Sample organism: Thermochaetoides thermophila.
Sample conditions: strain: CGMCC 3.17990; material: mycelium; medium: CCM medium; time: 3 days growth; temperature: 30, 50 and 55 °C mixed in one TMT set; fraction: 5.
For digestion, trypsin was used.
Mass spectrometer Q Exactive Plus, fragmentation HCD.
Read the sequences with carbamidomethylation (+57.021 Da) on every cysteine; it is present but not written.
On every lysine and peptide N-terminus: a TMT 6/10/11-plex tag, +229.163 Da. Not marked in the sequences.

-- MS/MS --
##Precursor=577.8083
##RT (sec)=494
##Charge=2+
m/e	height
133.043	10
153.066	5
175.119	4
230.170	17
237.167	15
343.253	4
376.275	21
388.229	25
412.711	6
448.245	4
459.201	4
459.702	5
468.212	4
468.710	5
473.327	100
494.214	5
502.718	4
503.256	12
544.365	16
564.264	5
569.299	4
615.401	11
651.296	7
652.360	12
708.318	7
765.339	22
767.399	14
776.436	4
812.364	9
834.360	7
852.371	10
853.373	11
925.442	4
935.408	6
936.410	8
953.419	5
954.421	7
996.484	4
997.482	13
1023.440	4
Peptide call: IGHDN[Deamidated]GVGR, 99%
Modifications: deamidation on N5 | Calculated mass: 1153.6043 Da | Precursor mass error: -1.9 ppm | Intensity explained: 21% | Bonds covered: 5 of 8 | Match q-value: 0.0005 | From protein: Argininosuccinate synthase (CTHT_0016030, G0S254) | Residues: 280-288 | Observed mass: 1153.602 Da | Residues whose order the peaks leave open: G2-D4, V7-G8
Labelled peaks:
388.229 → y4
230.170 → whole tag
503.256 → y5
652.360 → b4
812.364 → y8
412.711 → b6^2
175.119 → y1
343.253 → b1
569.299 → parent-NH3^2